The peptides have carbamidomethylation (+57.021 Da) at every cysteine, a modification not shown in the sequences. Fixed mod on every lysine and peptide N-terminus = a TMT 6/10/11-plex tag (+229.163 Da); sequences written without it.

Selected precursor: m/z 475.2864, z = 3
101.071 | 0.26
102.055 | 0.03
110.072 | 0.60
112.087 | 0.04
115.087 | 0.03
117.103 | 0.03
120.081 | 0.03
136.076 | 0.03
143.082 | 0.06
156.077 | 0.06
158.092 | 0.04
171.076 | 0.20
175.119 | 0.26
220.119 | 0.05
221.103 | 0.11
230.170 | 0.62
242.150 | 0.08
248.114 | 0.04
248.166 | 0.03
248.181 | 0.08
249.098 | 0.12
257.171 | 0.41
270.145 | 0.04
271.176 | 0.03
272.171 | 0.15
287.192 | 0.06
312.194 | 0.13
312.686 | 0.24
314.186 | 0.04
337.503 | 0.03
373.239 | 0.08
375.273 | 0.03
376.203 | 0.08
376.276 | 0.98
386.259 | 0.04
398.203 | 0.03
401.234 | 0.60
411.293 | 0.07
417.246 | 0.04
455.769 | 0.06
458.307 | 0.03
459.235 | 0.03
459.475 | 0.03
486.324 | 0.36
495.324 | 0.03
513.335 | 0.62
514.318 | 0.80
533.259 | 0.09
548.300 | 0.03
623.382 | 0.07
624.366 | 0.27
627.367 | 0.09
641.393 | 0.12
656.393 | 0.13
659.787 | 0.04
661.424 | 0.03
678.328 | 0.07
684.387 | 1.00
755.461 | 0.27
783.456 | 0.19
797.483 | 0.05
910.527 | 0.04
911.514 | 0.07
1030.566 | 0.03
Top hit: GNLP[+15.9949]GVQHK (prob. 90%)
Elemental formula: C57[13C]8H108N16[15N]2O17; Precursor mass error: +1.7 ppm; Share of listed intensity explained: 80%; From protein: Prolyl 4-hydroxylase subunit alpha-1 (P4ha1, Q60715)
Peak identities: 376.28 (y1 +K) | 513.34 (y2 +H) | 257.17 (y2++) | 641.39 (y3 +Q) | 797.48 (y5 +GV) | 910.53 (y6 +P[+15.9949]) | 455.77 (y6++) | 287.19 (b1 +G) | 401.23 (b2 +N) | 514.32 (b3 +L) | 627.37 (b4 +P[+15.9949]) | 684.39 (b5 +G) | 783.46 (b6 +V) | 911.51 (b7 +Q) | 495.32 (y2-H2O) | 623.38 (y3-H2O) | 624.37 (y3-NH3) | 312.69 (y3-NH3++) | 1030.57 (b8-H2O) | 373.24 (a2) | 486.32 (a3) | 656.39 (a5) | 755.46 (a6) | 143.08 (int(P[+15.9949]G-CO)) | 171.08 (int(P[+15.9949]G)) | 270.15 (int(P[+15.9949]GV)) | 398.20 (int(NLP[+15.9949]G)) | 101.07 (immonium Q) | 110.07 (immonium H) | 230.17 (whole tag)

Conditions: The origin of the sample is Mus musculus. The sample was digested using trypsin. For these measurements the instrument was Q Exactive and fragmentation was done by HCD.